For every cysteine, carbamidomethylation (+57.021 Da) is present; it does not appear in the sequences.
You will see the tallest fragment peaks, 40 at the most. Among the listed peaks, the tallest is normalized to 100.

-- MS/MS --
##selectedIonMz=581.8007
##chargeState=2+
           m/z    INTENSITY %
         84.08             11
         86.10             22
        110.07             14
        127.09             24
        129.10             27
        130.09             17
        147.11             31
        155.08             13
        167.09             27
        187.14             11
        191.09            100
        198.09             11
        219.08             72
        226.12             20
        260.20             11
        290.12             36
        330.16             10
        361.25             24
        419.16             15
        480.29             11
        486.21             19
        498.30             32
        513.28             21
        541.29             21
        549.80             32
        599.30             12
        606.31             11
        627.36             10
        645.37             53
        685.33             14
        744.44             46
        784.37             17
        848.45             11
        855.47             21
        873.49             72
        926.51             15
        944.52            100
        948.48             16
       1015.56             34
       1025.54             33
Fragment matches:
147.11  y1
260.20  y2
361.25  y3
498.30  y4
645.37  y5
744.44  y6
873.49  y7
944.52  y8
1015.56  y9
219.08  b2
290.12  b3
419.16  b4
129.10  y1-H2O
130.09  y1-NH3
480.29  y4-H2O
627.36  y5-H2O
855.47  y7-H2O
926.51  y8-H2O
155.08  b2-CH4SO
226.12  b3-CH4SO
191.09  a2
549.80  parent-CH4SO 2+
84.08  immonium K-NH3
86.10  immonium L/I
110.07  immonium H
Proposed peptide: M[Oxidation]AAEVFHTLK
Reliability: almost certain, 99%
Runners-up: -
Mods: oxidation on M1
Share of listed intensity explained: 76%
Backbone bonds with an ion: 9 of 9

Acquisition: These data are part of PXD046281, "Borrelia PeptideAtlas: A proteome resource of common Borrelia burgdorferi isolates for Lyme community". Sample organism: Borreliella burgdorferi. The sample: run type: fraction series; strain: B31-5A4; extract: total proteome, high pH reversed-phase fractionation; fraction: fraction 4.